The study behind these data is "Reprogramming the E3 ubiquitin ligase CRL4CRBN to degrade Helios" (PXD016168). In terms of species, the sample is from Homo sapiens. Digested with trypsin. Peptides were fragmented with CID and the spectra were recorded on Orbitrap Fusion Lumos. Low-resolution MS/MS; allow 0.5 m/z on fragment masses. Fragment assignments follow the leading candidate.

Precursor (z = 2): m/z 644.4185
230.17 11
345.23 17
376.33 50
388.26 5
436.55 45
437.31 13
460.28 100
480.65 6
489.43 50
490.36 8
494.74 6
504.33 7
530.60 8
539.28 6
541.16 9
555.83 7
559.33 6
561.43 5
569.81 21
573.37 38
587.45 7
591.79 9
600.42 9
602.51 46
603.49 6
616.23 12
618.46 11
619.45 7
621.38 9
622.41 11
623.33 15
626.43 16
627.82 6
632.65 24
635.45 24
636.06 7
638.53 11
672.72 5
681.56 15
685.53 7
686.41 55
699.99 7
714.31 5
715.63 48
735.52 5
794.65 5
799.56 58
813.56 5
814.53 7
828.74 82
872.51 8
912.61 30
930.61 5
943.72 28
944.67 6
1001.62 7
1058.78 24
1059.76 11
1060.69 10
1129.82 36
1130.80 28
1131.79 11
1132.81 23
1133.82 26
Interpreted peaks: y1 (376.33), y2 (489.43), y3 (602.51), y4 (715.63), y5 (828.74), y6 (943.72), b1 (345.23), b2 (460.28), b3 (573.37), b4 (686.41), b5 (799.56), b6 (912.61), precursor-18^2+ (635.45), y2 isotope (490.36), y3 isotope (603.49), y6 isotope (944.67)
Peptide call: [+229.1629]-DDILLLK[+229.1629]
Match confidence: 0.99
PTMs: a TMT 6/10/11-plex tag on the N-terminus and a TMT 6/10/11-plex tag on K7
Elemental formula: C54[13C]8H108N10[15N]2O16
Calculated monoisotopic mass: 1286.8215 Da
Precursor mass error: +0.7 ppm
Explained intensity: 54%
Bond coverage: 6 of 6
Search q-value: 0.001
Protein match: Centrosomal protein of 152 kDa (CEP152, O94986)
Residues: 619-625
Protein's organism: Homo sapiens
Measured neutral mass: 1286.822 Da